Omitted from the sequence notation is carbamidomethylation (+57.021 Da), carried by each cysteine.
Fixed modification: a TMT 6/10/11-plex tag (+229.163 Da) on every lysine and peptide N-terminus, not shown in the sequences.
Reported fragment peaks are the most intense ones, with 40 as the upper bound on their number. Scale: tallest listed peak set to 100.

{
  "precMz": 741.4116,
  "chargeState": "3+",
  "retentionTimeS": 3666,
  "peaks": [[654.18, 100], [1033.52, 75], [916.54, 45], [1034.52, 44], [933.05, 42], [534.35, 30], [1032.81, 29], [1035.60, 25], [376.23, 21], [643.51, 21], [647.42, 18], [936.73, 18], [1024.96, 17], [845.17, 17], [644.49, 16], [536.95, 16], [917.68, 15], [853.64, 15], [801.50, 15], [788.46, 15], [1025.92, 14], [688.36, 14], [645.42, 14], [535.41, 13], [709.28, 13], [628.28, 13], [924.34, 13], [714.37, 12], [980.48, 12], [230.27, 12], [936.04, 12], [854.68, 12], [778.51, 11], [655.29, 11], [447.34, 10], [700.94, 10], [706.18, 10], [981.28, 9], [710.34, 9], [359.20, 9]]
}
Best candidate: ETNNLDRTLGTMLSAK
Certainty: 99%
Modified residues: only the fixed ones
Share of listed intensity explained: 46%
Bonds covered: 11 of 15
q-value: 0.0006
Measured neutral mass: 2221.213 Da
Order not shown by the fragments: T2-N4, T8-L9, G10-T11
Annotated peaks:
654.18 → y10++
916.54 → b6
534.35 → y3
376.23 → y1
647.42 → y4
936.73 → y7
845.17 → b13++
536.95 → b7++
917.68 → b6 isotope
801.50 → b5
788.46 → b12++
688.36 → b4
535.41 → y3 isotope
924.34 → b15++
778.51 → y5
447.34 → y2
359.20 → b1

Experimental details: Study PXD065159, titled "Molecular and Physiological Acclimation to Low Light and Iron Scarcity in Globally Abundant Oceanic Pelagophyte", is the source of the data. Taxon: Pelagomonas calceolata. Sample conditions: strain: CCMP1756; material: cells; medium: Aquil synthetic seawater; mixed conditions: iron replete, deplete and resupply at high and low light, day and night, plus pooled reference; fraction: 4. The sample was digested using trypsin. Mass spectrometer: LTQ Orbitrap Velos. Fragmentation method: CID. Fragments were measured at unit resolution, so match them within 0.5 m/z.